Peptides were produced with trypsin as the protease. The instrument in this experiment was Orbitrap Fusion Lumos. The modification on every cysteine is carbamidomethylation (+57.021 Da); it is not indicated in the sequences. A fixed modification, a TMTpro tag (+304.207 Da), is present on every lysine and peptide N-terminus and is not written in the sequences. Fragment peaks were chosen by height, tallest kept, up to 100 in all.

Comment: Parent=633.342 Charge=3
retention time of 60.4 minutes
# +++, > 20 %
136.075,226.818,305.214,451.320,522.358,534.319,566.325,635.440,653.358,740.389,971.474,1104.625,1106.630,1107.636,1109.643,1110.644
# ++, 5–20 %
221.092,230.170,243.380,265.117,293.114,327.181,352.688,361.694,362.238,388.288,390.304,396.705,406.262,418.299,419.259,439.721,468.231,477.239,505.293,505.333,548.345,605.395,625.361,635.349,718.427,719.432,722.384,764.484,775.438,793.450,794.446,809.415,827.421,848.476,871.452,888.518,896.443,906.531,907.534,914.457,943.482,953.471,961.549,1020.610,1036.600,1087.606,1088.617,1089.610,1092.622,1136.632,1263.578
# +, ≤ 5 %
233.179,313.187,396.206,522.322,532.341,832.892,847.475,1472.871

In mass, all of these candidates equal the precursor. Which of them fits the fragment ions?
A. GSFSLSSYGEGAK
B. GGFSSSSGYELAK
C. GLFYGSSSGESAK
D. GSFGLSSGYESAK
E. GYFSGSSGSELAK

Which one? B, GGFSSSSGYELAK.

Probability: 0.99
What each peak is:
136.075  Y immonium
305.214  intact tag
362.238  b1
419.259  b2
451.320  y1
505.333  y2-17
522.358  y2
566.325  b3
625.361  a4
635.349  b4-18
635.440  y3
653.358  b4
722.384  b5-18
740.389  b5
764.484  y4
809.415  b6-18
827.421  b6
896.443  b7-18
914.457  b7
943.482  a8
953.471  b8-18
971.474  b8
1263.578  b10